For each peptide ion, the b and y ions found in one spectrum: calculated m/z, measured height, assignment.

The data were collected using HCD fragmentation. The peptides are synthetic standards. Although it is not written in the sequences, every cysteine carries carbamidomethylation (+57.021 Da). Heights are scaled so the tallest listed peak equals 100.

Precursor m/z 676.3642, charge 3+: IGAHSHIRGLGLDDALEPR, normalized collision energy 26
272.172 100 y2+
664.365 50 b13++
721.879 25 b14++
781.426 25 y14++
824.942 50 y15++
878.460 100 b17++

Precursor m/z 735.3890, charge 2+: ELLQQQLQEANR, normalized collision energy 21
175.119 22 y1+
243.134 44 b2+
289.162 44 y2+
356.218 22 b3+
360.199 44 y3+
484.277 22 b4+
489.242 56 y4+
557.784 78 y9++
614.326 100 y10++
617.300 78 y5+
730.384 67 y6+
740.394 22 b6+
853.478 22 b7+
858.443 67 y7+
981.536 22 b8+
986.501 100 y8+
1114.560 44 y9+
1181.616 11 b10+

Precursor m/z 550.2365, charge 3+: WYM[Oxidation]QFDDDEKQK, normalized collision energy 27
147.113 9 y1+
202.137 2 y3++
266.658 9 y4++
275.171 6 y2+
324.172 12 y5++
350.150 8 b2+
381.685 19 y6++
403.266 7 y3+
439.199 8 y7++
497.185 10 b3+
512.733 13 y8++
532.309 9 y4+
576.762 9 y9++
625.244 7 b4+
647.336 13 y5+
650.280 75 y10++
731.811 100 y11++
751.798 4 b11++
762.363 18 y6+
877.390 21 y7+
1024.458 18 y8+
1152.517 7 y9+

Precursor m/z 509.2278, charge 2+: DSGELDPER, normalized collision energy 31
175.119 12 y1+
203.066 21 b2+
260.088 7 b3+
304.162 2 y2+
315.166 1 y5++
389.130 17 b4+
401.214 100 y3+
408.198 1 y7++
502.214 3 b5+
516.241 41 y4+
617.241 1 b6+
629.325 59 y5+
758.368 12 y6+
815.389 44 y7+

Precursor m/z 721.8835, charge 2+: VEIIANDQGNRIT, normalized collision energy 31
229.118 100 b2+
233.150 1 y2+
342.202 58 b3+
389.251 3 y3+
455.286 7 b4+
503.294 3 y4+
526.324 2 b5+
551.286 2 y10++
560.315 13 y5+
605.812 2 b11++
607.828 1 y11++
688.374 22 y6+
803.401 14 y7+
917.444 43 y8+
988.481 80 y9+
1101.565 43 y10+
1210.617 2 b11+
1214.649 18 y11+

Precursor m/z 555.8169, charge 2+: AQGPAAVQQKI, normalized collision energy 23
200.103 67 b2+
257.124 19 b3+
260.197 14 y2+
388.255 8 y3+
425.214 5 b5+
427.758 15 y8++
456.269 48 y9++
490.270 4 b10++
496.251 9 b6+
516.314 18 y4+
520.298 11 y10++
595.320 12 b7+
615.382 16 y5+
686.420 10 y6+
723.378 6 b8+
757.457 4 y7+
851.437 9 b9+
854.509 22 y8+
911.531 100 y9+

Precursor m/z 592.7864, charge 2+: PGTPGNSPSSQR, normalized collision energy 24
155.081 13 b2+
175.119 2 y1+
256.129 70 b3+
465.225 100 y9++
515.749 33 y10++
524.246 5 b6+
544.260 2 y11++
574.294 22 y5+
611.278 5 b7+
661.326 15 y6+
775.369 7 y7+
832.391 9 y8+
929.444 98 y9+
1030.491 2 y10+
1087.513 6 y11+

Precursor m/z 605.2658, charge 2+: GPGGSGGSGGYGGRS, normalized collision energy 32
155.081 38 b2+
212.103 31 b3+
262.151 2 y2+
269.124 33 b4+
319.172 7 y3+
356.156 25 b5+
376.194 23 y4+
413.178 10 b6+
470.199 3 b7+
471.207 2 y11++
499.718 3 y12++
528.229 3 y13++
552.745 9 b14++
557.231 4 b8+
576.755 78 y14++
653.300 46 y7+
740.332 29 y8+
797.354 40 y9+
834.338 2 b11+
854.375 100 y10+
941.407 50 y11+
998.429 35 y12+
1055.450 89 y13+

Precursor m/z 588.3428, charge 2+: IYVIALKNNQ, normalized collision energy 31
147.076 6 y1+
261.119 3 y2+
277.155 100 b2+
375.162 8 y3+
376.223 33 b3+
489.307 4 b4+
503.257 24 y4+
560.344 7 b5+
616.341 26 y5+
687.378 40 y6+
800.462 31 y7+
899.531 22 y8+
1062.594 4 y9+

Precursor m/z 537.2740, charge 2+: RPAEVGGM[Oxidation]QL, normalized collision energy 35
132.102 8 y1+
254.161 5 b2+
260.160 9 y2+
305.669 8 b6++
325.198 4 b3+
334.180 16 b7++
407.196 4 y3+
407.697 13 b8++
454.241 31 b4+
471.727 3 b9++
553.309 27 b5+
610.331 22 b6+
667.352 100 b7+
814.388 44 b8+
942.446 11 b9+

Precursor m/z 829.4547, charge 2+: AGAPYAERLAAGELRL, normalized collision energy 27
200.103 4 b3+
288.203 15 y2+
297.156 4 b4+
401.287 100 y3+
499.809 33 y9++
587.351 11 y5+
599.849 4 y11++
629.315 4 b13++
658.388 7 y6+
729.425 11 y7+
729.907 7 y13++
763.907 48 b15++
765.425 7 y14++
816.400 7 b8+
842.509 11 y8+
1000.521 7 b10+
1071.558 11 b11+
1257.622 52 b13+